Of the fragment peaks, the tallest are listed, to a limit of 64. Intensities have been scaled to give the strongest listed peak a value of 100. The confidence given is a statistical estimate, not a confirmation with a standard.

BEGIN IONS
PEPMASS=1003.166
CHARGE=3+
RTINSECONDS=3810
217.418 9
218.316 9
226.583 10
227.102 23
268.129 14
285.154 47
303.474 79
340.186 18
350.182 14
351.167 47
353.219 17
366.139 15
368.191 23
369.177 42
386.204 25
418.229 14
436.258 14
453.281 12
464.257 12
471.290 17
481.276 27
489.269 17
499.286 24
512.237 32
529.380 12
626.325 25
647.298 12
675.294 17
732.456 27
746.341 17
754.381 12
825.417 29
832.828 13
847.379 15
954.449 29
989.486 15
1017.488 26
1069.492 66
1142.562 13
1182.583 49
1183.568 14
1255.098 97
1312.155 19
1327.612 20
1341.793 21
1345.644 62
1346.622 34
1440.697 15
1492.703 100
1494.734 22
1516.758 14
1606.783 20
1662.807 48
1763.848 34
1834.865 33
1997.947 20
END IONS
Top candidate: QGVTLPELGDYATGIFYLDEAQHAAAEK [near certain]
Mods: none
Molecular formula: C135H203N33O45
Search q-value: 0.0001
Measured neutral mass: 3006.476 Da
Order not fixed by the main ion series: Q1-V3, P6-D10, G14-I15, A25-K28
Explained peaks: y4 at 418.23, y5 +A at 489.27, y6 +H at 626.33, y7 +Q at 754.38, y8 +A at 825.42, y9 +E at 954.45, y10 +D at 1069.49, y11 +L at 1182.58, y13 +FY at 1492.70, y16 +TGI at 1763.85, y17 +A at 1834.87, y18 +Y at 1997.95, y23++ at 1255.10, b3 +QGV at 285.15, b4 +T at 386.20, b5 +L at 499.29, b13 at 1345.64, b16 +GIF at 1662.81, y12-H2O at 1327.61, b3-NH3 at 268.13, b4-H2O at 368.19, b4-NH3 at 369.18, b5-H2O at 481.28, a5 at 471.29, internal-PE at 227.10, internal-LPE at 340.19, internal-PELGD at 512.24, internal-PELGDY at 675.29

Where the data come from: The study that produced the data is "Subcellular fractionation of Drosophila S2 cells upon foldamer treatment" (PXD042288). The origin of the sample is Drosophila melanogaster. The sample: material: cultured cells; medium: Schneider's Drosophila medium; time: 48 h. Protein digestion was performed with trypsin. Which instrument and fragmentation? Q Exactive HF and HCD.